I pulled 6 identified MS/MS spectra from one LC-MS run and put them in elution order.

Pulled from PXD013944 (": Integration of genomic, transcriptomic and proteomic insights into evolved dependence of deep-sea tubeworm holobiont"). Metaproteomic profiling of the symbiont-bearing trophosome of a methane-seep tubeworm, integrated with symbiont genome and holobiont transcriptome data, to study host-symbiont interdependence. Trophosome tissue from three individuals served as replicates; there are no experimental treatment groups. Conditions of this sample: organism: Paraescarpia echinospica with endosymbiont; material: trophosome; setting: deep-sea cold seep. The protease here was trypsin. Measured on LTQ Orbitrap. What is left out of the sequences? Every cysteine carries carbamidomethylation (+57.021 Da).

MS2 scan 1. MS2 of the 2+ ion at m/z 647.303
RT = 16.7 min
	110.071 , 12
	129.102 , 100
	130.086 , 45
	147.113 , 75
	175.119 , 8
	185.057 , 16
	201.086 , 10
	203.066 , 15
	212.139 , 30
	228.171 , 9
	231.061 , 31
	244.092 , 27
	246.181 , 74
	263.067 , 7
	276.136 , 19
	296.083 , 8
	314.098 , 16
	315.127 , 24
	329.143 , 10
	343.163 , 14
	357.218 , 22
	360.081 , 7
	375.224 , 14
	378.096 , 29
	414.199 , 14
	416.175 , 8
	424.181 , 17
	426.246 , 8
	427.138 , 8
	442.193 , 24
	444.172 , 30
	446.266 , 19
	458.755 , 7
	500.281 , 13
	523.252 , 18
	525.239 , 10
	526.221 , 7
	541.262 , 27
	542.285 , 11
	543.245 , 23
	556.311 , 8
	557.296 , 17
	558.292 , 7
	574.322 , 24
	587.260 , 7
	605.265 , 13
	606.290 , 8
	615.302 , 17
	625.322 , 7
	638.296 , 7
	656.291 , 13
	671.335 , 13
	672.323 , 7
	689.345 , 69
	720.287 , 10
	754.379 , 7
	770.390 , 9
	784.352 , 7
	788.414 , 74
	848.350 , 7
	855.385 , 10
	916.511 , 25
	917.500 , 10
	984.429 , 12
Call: DDM(+15.99)KVDQAEVK (very strong)
Peak assignments: 129.102 y1-H2O | 130.086 y1-NH3 | 147.113 y1 | 201.086 internal-AE | 203.066 a2 | 228.171 y2-H2O | 231.061 b2 | 244.092 internal-DQ | 246.181 y2 | 263.067 internal-DM(+15.99) | 276.136 internal-M(+15.99)K | 314.098 b3-CH4SO | 315.127 internal-DQA | 329.143 internal-QAE | 343.163 internal-VDQ | 357.218 y3-H2O | 360.081 b3-H2O | 375.224 y3 | 378.096 b3 | 414.199 internal-VDQA | 442.193 b4-CH4SO | 444.172 internal-DQAE | 446.266 y4 | 458.755 y8++ | 541.262 b5-CH4SO | 556.311 y5-H2O | 557.296 y5-NH3 | 574.322 y5 | 605.265 b5 | 615.302 precursor-CH4SO++ | 638.296 precursor-H2O++ | 656.291 b6-CH4SO | 671.335 y6-H2O | 672.323 y6-NH3 | 689.345 y6 | 720.287 b6 | 784.352 b7-CH4SO | 788.414 y7 | 848.350 b7 | 855.385 b8-CH4SO | 916.511 y8 | 984.429 b9-CH4SO

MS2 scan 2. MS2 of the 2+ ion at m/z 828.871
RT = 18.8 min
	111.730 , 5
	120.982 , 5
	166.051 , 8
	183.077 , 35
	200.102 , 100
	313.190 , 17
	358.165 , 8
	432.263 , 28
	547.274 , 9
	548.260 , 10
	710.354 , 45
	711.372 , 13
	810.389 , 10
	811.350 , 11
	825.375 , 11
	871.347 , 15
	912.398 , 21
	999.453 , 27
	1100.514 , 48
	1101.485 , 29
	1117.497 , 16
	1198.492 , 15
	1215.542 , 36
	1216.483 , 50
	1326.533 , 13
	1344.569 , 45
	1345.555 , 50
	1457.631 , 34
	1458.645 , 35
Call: AQIEDTSSDYDREK (very strong)
Peak assignments: 183.077 b2-NH3 | 200.102 b2 | 313.190 b3 | 358.165 internal-IED | 432.263 y3 | 547.274 y4 | 710.354 y5 | 825.375 y6 | 912.398 y7 | 999.453 y8 | 1100.514 y9 | 1198.492 y10-NH3 | 1215.542 y10 | 1326.533 y11-H2O | 1344.569 y11 | 1457.631 y12 | 1458.645 y12 13C

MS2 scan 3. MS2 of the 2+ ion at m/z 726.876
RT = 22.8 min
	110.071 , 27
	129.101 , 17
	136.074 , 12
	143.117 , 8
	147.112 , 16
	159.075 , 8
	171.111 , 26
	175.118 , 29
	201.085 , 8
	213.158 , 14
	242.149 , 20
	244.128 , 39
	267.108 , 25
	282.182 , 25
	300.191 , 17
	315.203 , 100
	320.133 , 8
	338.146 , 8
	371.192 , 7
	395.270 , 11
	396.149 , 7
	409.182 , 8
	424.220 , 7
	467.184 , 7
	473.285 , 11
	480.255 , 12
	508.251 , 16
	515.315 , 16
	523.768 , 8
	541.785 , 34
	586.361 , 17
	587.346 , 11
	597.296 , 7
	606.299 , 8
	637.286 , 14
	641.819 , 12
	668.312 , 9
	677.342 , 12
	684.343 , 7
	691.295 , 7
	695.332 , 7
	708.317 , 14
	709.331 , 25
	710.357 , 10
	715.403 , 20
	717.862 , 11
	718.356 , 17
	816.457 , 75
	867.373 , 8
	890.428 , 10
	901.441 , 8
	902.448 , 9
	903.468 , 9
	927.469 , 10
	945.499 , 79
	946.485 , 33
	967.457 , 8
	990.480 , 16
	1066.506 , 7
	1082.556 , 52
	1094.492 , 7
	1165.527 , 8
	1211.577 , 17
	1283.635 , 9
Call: VAAEHETEINALR (very strong)
Peak assignments: 110.071 imm. H | 143.117 a2 | 171.111 b2 | 175.118 y1 | 201.085 internal-AE | 242.149 b3 | 267.108 internal-EH | 320.133 internal-AEH-H2O | 338.146 internal-AEH | 371.192 b4 | 396.149 internal-EHE | 409.182 internal-AAEH | 467.184 internal-AEHE | 473.285 y4 | 480.255 a5 | 508.251 b5 | 541.785 y9++ | 586.361 y5 | 597.296 y10-H2O++ | 606.299 y10++ | 637.286 b6 | 641.819 y11++ | 677.342 y12++ | 715.403 y6 | 717.862 precursor-H2O++ | 718.356 precursor-NH3++ | 816.457 y7 | 867.373 b8 | 927.469 y8-H2O | 945.499 y8 | 1066.506 a10 | 1082.556 y9 | 1094.492 b10 | 1165.527 b11 | 1211.577 y10

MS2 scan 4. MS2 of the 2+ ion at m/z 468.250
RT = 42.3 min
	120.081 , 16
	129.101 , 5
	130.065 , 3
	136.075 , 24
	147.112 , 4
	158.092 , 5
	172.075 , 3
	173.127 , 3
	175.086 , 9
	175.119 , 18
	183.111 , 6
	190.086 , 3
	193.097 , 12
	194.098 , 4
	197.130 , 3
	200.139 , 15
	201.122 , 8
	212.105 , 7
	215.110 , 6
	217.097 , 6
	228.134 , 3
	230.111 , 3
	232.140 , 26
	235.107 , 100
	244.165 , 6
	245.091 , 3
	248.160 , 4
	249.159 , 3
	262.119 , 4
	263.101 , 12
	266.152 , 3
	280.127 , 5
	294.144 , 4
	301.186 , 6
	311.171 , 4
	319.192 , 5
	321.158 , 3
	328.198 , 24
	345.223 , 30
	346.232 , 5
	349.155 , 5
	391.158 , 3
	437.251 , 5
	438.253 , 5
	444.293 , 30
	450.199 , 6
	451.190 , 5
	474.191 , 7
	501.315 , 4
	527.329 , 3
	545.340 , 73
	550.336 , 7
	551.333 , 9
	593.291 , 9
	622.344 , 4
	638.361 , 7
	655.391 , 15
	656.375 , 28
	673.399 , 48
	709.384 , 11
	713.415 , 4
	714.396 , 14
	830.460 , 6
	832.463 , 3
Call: DFQTVIGR (very strong)
Peak assignments: 120.081 imm. F | 158.092 y1-NH3 | 173.127 internal-TV-CO | 175.119 y1 | 183.111 internal-TV-H2O | 201.122 internal-TV | 232.140 y2 | 235.107 a2 | 245.091 b2-H2O | 263.101 b2 | 328.198 y3-NH3 | 345.223 y3 | 391.158 b3 | 444.293 y4 | 527.329 y5-H2O | 545.340 y5 | 655.391 y6-H2O | 656.375 y6-NH3 | 673.399 y6

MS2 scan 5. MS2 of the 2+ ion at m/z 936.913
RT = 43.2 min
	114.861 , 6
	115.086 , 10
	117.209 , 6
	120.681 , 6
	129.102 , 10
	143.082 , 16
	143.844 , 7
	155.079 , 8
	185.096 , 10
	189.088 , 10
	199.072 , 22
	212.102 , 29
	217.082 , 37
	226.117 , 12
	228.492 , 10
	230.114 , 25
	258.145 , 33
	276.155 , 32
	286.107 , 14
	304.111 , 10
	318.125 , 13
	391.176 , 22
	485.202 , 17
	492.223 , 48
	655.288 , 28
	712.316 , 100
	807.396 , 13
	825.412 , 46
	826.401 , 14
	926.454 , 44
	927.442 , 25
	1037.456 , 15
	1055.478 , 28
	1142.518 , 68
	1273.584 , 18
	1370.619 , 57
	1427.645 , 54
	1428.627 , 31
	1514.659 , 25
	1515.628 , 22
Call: AASESGPMSETLGYTDEK (very strong)
Peak assignments: 115.086 a2 | 129.102 y1-H2O | 143.082 b2 | 189.088 internal-SE-CO | 199.072 internal-SE-H2O | 212.102 b3-H2O | 217.082 internal-SE | 230.114 b3 | 258.145 y2-H2O | 276.155 y2 | 391.176 y3 | 485.202 b6-H2O | 492.223 y4 | 655.288 y5 | 712.316 y6 | 807.396 y7-H2O | 825.412 y7 | 926.454 y8 | 1055.478 y9 | 1142.518 y10 | 1273.584 y11 | 1370.619 y12 | 1427.645 y13 | 1514.659 y14

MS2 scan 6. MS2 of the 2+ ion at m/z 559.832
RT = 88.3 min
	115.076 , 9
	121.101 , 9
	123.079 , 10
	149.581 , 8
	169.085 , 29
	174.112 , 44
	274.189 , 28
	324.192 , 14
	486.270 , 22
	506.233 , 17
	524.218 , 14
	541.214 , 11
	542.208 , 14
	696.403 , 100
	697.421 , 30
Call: (-17.03)-QIVVPLPDVR (strong)
Peak assignments: 274.189 y2 | 324.192 b3 | 486.270 y4 | 696.403 y6